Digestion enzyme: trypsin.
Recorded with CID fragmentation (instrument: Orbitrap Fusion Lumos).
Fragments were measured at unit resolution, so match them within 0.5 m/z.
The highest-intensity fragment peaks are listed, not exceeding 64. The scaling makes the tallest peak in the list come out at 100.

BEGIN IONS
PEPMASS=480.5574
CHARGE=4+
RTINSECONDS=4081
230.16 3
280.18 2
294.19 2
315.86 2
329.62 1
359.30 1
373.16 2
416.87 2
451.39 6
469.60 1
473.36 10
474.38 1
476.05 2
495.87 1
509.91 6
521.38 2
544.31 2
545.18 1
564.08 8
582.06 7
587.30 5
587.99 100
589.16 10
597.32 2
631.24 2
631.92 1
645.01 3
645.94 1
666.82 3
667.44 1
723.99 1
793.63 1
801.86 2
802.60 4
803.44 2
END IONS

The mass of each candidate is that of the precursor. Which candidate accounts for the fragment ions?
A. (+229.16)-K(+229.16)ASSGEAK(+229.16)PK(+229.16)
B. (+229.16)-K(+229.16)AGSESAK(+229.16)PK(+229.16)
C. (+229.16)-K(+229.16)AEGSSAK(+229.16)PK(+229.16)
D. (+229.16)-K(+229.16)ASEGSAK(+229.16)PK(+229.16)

(A)
Series b and y, matched ions: 14 for A, 12 for B, 11 for C and 12 for D.

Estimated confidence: very high, 99%
Peak labels:
587.99: y7++
473.36: y2
509.91: b6++
451.39: y4++
587.30: b1
666.82: y9++
373.16: b3++
294.19: b1++
631.24: y8++
474.38: y2 isotope